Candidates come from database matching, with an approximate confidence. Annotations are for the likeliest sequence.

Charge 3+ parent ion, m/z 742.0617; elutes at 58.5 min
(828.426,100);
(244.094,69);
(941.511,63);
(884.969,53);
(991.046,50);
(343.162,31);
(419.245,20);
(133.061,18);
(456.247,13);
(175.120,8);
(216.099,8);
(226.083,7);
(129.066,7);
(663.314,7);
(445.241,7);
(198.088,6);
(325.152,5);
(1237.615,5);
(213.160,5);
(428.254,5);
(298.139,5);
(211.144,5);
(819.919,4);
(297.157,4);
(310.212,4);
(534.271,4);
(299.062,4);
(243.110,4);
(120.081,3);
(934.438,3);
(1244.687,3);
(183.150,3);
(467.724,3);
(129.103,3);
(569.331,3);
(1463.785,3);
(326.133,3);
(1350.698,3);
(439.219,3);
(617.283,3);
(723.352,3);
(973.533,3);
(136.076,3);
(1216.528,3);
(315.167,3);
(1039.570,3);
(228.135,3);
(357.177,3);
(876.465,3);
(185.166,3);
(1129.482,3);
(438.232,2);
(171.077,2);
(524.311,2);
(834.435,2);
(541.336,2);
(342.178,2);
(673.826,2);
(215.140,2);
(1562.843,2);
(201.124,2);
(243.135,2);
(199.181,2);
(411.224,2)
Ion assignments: 175.120 is y1, 183.150 is internal IP-CO, 185.166 is internal VI-CO, 201.124 is internal LS, 211.144 is internal IP, 213.160 is internal VI, 216.099 is a2, 226.083 is b2-H2O, 244.094 is b2, 310.212 is internal PLV, 315.167 is a3, 325.152 is b3-H2O, 326.133 is b3-NH3, 343.162 is b3, 419.245 is y3, 428.254 is a4, 438.232 is b4-H2O, 439.219 is b4-NH3, 456.247 is b4, 467.724 is y7(2+), 534.271 is y4, 541.336 is a5, 569.331 is b5, 617.283 is y10(2+), 663.314 is y5, 673.826 is y11(2+), 723.352 is y12(2+), 819.919 is y14-NH3(2+), 828.426 is y14(2+), 884.969 is y15(2+), 934.438 is y7, 941.511 is y16(2+), 991.046 is y17(2+), 1216.528 is y10-NH3
Putative peptide: NQ[Deamidated]VIIPLVLSPDRDEDLMR (confidence 0.60); else N[Deamidated]QVIIPLVLSPDRDEDLMR (confidence 0.40)
Too few site-determining ions to place the modification firmly.
Protein: Mediator of RNA polymerase II transcription subunit 8 (MED8, Q96G25); Measured neutral mass: 2223.163 Da

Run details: Organism of origin: Homo sapiens. Enzyme used for proteolysis: trypsin. Note that fragmentation was by HCD.